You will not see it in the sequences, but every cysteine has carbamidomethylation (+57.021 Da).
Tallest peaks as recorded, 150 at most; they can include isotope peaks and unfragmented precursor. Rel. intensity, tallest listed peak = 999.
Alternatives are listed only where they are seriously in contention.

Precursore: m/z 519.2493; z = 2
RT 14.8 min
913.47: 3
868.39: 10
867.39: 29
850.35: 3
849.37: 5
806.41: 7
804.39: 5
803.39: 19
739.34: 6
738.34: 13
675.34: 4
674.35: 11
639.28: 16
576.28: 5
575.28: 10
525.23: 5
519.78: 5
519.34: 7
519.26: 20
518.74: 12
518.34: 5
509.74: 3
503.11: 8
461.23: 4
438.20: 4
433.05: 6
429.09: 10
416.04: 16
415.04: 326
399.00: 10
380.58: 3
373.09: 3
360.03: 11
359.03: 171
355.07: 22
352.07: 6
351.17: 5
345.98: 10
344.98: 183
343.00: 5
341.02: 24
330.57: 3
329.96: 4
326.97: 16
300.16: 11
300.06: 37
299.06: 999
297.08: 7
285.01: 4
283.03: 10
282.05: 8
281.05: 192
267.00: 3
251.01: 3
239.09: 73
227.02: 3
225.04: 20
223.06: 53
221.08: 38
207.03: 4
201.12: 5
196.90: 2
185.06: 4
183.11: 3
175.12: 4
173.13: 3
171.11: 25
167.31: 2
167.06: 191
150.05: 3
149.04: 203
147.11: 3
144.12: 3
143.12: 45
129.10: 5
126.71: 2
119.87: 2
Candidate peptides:
1. AVEVNSSGM[+15.9949]K (0.90)
Mods: oxidation on M9; Chemical formula: C41H72N12O17S; Bond coverage: 7 of 9; Measured neutral mass: 1036.484 Da; Residues whose order the peaks leave open: A1-V2, G8-M9
Peak identities: 147.11 = y1; 351.17 = y3; 438.20 = y4; 525.23 = y5; 639.28 = y6; 738.34 = y7; 867.39 = y8; 171.11 = b2; 300.16 = b3; 129.10 = y1-H2O; 461.23 = y5-CH4SO; 575.28 = y6-CH4SO; 674.35 = y7-CH4SO; 803.39 = y8-CH4SO; 849.37 = y8-H2O; 850.35 = y8-NH3; 143.12 = a2; 144.12 = a2 M+1; 576.28 = y6-CH4SO M+1; 739.34 = y7 M+1; 804.39 = y8-CH4SO M+1; 868.39 = y8 M+1

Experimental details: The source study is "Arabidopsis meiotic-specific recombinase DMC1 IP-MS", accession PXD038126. Species: Arabidopsis thaliana. The sample: treatment: anti-FLAG immunoprecipitation. The digesting enzyme was trypsin. The fragmentation method was HCD, and the measurements were made on Orbitrap Fusion Lumos.